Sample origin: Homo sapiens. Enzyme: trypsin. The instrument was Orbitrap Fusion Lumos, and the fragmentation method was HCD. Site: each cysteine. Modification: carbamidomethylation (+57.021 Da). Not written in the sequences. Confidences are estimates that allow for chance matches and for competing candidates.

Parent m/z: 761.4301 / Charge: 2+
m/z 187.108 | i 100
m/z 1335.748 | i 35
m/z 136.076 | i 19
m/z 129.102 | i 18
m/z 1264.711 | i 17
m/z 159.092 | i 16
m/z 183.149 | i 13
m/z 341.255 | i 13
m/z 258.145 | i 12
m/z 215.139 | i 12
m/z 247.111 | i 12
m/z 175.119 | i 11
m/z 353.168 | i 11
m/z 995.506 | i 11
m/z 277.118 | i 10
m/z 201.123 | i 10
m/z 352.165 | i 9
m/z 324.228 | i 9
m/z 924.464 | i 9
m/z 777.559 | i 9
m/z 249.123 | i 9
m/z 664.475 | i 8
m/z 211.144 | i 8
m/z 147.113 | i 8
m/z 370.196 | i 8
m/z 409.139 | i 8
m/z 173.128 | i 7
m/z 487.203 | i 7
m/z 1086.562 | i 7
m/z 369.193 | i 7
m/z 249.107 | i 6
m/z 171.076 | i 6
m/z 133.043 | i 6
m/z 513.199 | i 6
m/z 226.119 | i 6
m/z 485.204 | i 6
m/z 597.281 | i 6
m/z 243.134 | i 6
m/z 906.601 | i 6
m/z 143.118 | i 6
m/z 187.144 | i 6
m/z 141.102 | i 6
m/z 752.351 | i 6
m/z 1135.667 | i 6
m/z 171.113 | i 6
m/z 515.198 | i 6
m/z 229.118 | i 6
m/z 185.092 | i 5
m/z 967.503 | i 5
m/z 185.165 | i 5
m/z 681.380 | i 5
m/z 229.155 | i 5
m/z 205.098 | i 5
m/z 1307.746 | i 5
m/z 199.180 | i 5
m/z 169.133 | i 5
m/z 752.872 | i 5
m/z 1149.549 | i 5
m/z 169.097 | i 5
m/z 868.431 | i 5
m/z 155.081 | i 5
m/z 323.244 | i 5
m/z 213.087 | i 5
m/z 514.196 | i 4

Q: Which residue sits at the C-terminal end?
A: A, that is, alanine.

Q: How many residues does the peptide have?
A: Residue count: 15.

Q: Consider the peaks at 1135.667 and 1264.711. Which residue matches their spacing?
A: The difference is 129.044, which corresponds to glutamate (E), residue mass 129.043.

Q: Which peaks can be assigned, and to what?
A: y2 = 187.11; y3 = 258.15; b3 = 341.26; b6 = 664.48; b7 = 777.56; b8 = 906.60; b11 = 1135.67; b12 = 1264.71; b13 = 1335.75; y2-H2O = 169.10; b3-H2O = 323.24; b3-NH3 = 324.23; internal PLLLED = 681.38

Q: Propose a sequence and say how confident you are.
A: KLVPLLLEDGGEAPA 0.99

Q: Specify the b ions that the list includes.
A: b3, b6, b7, b8, b11, b12 and b13.

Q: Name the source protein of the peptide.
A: Cytoplasmic dynein 1 heavy chain 1 (DYNC1H1, Q14204), residues 36 to 50.